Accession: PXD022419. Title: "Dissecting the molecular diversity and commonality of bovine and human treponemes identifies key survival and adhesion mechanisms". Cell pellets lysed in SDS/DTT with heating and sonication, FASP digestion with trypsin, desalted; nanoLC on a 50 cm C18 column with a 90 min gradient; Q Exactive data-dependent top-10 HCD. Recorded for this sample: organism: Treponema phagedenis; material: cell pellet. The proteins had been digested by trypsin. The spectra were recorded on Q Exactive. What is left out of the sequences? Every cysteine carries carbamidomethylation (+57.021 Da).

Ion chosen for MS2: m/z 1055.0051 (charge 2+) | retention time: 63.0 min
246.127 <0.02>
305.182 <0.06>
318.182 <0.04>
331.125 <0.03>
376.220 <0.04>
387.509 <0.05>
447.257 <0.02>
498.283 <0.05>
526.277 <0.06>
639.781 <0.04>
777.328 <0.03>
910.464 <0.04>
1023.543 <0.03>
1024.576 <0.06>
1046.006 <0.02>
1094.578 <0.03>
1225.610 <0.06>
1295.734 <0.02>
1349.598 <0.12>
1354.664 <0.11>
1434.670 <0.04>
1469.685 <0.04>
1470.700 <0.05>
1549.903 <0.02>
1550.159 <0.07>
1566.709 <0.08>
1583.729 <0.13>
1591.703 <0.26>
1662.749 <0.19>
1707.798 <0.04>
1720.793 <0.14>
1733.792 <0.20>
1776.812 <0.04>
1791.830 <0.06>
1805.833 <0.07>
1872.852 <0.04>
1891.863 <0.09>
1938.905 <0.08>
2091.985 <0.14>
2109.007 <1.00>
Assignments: nothing assigned
Likeliest peptide: unidentified
Precursor neutral mass: 2107.996 Da